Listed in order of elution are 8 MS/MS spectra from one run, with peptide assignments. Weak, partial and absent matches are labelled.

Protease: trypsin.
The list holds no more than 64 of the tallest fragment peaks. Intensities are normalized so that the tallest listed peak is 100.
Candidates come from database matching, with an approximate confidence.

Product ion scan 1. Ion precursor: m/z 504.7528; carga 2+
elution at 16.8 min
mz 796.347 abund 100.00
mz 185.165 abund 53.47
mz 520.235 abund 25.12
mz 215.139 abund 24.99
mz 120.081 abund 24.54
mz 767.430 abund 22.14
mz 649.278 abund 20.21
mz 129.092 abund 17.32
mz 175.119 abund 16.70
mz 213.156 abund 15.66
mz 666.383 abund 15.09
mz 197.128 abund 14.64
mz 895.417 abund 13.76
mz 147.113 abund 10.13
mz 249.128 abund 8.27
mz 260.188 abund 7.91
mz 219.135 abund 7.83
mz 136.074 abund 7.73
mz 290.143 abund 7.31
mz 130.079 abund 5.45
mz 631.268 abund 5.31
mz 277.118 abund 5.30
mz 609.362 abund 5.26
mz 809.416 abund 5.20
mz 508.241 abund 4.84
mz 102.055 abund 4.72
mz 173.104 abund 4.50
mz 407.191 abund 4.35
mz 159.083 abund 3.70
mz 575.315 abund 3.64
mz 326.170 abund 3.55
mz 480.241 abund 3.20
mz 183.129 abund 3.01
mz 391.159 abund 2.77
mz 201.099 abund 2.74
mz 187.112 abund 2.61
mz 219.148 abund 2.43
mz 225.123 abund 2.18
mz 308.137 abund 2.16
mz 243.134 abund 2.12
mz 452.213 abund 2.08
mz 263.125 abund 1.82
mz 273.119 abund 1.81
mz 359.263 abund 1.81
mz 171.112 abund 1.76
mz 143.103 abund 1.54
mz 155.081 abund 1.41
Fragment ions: 102.055 E immonium, 120.081 F immonium, 175.119 y1, 185.165 a2, 273.119 y2-NH3, 277.118 internal FE, 290.143 y2, 520.235 y4, 631.268 y5-H2O, 649.278 y5, 796.347 y6, 895.417 y7
Proposed sequence: LVFETEDR (prob. 99%)
Matched intensity: 55% | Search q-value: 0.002 | Stretches of unproven order: T5-E6

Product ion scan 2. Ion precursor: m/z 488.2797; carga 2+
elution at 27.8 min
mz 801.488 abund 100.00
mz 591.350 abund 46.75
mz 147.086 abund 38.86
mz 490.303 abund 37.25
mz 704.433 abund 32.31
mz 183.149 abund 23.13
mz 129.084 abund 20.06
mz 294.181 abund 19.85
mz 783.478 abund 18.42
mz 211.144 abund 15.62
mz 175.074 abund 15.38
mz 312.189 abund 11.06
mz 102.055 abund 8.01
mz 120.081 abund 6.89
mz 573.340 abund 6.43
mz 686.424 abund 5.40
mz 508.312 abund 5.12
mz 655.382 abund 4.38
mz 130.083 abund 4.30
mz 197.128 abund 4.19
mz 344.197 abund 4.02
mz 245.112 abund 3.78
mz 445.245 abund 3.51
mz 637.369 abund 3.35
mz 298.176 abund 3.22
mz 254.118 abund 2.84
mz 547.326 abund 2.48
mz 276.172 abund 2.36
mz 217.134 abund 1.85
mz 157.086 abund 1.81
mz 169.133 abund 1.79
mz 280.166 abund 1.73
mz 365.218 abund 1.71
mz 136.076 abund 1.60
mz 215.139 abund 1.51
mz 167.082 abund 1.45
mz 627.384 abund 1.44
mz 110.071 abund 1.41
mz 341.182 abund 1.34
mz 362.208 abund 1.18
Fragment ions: 120.081 F immonium, 169.133 internal PV-CO, 175.074 b2, 183.149 internal PL-CO, 197.128 internal PV, 211.144 internal PL, 215.139 internal LT, 276.172 y2-H2O, 280.166 internal SPL-H2O, 294.181 y2, 298.176 internal SPL, 312.189 internal PLT, 344.197 internal PVF, 445.245 internal TPVF, 490.303 y4, 508.312 internal PLTPV, 573.340 y5-H2O, 591.350 y5, 655.382 internal PLTPVF, 686.424 y6-H2O, 704.433 y6, 783.478 y7-H2O, 801.488 y7
Proposed sequence: SSPLTPVFK (prob. 95%)
Matched intensity: 79% | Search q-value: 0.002 | Stretches of unproven order: P6-V7, F8-K9

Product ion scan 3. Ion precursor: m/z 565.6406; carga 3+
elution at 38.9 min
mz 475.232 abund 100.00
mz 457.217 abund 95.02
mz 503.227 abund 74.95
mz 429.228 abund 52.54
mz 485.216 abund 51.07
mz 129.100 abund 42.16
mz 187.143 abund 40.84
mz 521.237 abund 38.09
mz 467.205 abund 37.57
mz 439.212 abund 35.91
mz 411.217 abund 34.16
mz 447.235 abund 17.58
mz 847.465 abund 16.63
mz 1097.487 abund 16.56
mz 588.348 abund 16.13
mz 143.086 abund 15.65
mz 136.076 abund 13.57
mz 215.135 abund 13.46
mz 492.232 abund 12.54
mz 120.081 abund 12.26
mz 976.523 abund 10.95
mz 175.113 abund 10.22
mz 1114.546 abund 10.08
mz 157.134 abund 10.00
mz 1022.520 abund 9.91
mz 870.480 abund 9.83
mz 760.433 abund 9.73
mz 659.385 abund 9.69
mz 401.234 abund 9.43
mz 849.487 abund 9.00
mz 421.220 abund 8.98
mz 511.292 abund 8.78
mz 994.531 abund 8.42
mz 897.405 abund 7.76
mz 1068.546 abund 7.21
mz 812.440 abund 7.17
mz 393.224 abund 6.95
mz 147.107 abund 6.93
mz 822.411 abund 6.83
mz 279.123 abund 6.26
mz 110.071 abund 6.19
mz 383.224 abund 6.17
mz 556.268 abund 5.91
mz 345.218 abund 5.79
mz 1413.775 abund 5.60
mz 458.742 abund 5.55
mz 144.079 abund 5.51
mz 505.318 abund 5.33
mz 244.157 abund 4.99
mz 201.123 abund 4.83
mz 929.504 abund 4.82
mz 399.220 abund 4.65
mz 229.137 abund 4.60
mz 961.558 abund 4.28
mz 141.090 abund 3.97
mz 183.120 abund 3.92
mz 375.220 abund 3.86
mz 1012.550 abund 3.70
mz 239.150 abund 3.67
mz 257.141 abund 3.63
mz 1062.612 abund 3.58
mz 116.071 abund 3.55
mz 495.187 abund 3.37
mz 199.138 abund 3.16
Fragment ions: none made
Proposed sequence: unidentified

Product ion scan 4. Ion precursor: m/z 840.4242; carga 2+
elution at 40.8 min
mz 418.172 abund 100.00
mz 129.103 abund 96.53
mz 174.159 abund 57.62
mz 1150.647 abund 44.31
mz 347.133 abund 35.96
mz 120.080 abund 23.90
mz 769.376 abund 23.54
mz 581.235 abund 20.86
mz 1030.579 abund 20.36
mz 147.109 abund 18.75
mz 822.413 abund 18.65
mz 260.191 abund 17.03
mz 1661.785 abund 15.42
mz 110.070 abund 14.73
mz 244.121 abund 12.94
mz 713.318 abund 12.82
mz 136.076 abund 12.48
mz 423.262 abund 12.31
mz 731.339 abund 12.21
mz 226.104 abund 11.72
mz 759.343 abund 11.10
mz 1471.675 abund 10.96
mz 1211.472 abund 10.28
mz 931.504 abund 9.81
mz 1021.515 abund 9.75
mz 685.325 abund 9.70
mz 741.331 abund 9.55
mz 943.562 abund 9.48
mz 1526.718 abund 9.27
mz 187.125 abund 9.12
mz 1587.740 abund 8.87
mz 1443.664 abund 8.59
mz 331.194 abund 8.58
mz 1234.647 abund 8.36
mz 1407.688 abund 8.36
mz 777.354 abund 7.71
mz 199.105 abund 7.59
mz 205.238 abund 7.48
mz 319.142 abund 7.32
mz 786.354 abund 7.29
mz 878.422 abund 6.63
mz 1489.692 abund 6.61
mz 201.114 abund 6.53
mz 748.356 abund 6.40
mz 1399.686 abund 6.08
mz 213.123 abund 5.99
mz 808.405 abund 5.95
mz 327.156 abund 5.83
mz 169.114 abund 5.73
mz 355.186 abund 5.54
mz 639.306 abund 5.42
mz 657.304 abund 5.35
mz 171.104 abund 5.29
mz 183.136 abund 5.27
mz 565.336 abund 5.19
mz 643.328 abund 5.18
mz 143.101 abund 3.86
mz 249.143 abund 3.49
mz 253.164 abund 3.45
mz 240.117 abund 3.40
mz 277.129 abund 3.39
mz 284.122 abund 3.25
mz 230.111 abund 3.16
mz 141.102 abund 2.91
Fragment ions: none made
Proposed sequence: unknown

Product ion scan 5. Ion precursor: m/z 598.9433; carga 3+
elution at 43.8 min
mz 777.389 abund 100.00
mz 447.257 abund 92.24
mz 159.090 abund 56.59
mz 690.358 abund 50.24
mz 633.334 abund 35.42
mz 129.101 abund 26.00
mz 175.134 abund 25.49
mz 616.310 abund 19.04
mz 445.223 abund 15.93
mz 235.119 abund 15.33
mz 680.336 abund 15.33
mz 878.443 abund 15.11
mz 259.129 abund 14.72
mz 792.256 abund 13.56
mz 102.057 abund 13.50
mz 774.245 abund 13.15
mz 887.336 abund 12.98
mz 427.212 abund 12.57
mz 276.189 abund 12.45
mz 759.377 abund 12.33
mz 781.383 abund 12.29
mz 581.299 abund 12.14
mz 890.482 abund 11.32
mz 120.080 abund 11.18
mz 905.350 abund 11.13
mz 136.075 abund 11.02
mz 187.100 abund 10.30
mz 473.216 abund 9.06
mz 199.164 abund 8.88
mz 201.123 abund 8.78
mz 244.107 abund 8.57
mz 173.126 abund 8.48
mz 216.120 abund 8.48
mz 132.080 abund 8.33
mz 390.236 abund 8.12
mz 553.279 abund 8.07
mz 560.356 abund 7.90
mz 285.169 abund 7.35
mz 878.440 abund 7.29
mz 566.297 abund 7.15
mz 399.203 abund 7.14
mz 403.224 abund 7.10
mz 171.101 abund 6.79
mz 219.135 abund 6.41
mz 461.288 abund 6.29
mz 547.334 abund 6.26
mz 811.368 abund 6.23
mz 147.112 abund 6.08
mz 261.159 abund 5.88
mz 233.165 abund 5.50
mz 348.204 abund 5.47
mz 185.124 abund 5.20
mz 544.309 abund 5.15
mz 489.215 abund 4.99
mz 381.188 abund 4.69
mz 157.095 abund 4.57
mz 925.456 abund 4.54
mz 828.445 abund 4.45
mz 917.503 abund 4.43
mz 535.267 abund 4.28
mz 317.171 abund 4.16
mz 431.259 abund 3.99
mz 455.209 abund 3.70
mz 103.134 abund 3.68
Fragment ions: none made
Proposed sequence: none found

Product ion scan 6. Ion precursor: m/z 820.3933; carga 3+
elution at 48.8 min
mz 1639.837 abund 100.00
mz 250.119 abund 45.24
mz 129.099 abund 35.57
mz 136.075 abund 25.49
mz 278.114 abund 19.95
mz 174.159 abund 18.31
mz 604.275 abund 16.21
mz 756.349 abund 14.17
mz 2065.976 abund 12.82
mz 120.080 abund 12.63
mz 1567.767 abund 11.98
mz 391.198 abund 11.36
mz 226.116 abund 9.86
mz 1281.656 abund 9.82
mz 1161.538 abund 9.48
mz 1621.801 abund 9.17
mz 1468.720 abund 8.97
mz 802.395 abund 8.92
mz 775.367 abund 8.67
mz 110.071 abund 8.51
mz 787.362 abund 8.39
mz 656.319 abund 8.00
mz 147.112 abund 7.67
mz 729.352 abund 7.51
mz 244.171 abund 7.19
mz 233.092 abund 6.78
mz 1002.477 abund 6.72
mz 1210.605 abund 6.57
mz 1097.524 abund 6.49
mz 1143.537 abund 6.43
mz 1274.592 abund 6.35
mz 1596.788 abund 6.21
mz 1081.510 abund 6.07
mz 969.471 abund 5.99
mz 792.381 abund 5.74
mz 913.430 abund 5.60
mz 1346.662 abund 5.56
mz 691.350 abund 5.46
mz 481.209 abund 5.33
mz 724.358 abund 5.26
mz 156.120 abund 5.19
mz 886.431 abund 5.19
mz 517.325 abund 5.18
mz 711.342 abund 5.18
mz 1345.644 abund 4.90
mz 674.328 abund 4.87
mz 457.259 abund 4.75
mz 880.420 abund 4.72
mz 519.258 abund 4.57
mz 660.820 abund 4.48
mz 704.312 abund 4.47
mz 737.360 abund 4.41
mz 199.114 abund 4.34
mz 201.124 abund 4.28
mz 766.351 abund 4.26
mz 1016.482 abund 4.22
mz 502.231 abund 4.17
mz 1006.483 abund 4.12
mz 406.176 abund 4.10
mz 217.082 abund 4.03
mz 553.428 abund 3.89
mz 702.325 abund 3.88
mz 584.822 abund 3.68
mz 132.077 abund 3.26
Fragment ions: none made
Proposed sequence: unassigned

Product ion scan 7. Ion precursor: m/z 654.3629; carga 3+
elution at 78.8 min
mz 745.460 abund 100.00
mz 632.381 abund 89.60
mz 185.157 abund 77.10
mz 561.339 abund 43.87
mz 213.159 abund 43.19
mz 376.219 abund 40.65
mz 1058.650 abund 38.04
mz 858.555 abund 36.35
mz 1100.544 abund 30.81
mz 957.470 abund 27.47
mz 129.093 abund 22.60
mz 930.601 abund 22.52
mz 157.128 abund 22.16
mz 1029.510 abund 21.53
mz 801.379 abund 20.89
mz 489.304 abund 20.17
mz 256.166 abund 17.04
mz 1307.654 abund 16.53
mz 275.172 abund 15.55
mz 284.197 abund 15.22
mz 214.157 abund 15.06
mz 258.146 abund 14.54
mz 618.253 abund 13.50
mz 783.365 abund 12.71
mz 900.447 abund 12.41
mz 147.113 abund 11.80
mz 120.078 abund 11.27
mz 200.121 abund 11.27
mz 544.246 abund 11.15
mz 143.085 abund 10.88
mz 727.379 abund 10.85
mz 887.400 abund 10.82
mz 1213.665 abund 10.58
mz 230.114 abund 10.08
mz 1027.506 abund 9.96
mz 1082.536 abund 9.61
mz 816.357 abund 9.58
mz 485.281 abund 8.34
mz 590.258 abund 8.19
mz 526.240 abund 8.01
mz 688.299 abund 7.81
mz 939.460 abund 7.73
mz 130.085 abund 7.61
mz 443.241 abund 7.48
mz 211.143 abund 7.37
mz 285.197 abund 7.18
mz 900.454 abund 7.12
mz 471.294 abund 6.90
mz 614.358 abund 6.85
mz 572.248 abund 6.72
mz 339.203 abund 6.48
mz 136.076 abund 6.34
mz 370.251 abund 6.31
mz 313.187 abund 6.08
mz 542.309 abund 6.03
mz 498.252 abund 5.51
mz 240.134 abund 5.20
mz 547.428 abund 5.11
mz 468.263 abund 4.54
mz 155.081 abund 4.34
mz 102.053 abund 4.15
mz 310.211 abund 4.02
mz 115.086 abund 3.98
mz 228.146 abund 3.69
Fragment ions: none made
Proposed sequence: unassigned

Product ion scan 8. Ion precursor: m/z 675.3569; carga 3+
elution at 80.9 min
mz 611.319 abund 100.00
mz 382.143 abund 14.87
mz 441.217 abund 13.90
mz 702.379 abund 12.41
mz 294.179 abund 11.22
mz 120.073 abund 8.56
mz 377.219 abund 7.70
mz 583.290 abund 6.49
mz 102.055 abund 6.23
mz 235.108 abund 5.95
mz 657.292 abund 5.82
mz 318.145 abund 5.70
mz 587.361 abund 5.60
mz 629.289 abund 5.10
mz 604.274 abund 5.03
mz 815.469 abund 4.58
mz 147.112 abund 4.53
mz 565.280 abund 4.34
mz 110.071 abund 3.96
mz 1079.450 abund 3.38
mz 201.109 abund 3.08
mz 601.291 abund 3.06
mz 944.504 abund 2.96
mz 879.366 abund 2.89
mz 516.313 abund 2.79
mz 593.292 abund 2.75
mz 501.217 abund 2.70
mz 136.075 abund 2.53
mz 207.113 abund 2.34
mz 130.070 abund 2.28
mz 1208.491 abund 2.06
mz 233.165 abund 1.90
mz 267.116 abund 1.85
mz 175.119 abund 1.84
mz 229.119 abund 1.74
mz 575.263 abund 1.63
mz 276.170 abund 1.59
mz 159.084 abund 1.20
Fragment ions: none made
Proposed sequence: not identified
Seems to contain ions of: FPGWDFEAEELDADLLR (3+, m/z 674.99): 175.119 y1, 516.313 y4, 702.379 y6, 879.366 b7, 944.504 y8, 1079.450 b9, 1208.491 b10